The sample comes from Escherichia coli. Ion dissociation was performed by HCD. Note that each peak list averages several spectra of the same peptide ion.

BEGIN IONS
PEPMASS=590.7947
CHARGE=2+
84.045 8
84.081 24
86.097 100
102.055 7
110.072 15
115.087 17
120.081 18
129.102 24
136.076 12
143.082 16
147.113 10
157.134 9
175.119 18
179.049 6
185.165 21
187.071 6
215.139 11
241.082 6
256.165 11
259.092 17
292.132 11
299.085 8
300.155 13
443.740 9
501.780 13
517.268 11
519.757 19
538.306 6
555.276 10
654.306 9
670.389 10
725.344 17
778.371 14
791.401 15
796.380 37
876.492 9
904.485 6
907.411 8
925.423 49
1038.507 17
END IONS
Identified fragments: 299.085: y2 +EE[Cation:Na], 654.306: y6, 725.344: y7 +A, 796.380: y8 +A, 925.423: y9 +E, 1038.507: y10 +I, 519.757: y10 2+, 555.276: y11 2+ +A, 143.082: b2 +AA, 256.165: b3 +I, 778.371: y8-H2O, 907.411: y9-H2O, 115.087: a2, 84.045: imm E-H2O, 84.081: imm K-NH3, 86.097: imm L/I, 102.055: imm E
Leading candidate: AAIEAAGGKIEE, carrying a sodium ion in place of a proton (+21.982 Da) at an undetermined site [confident]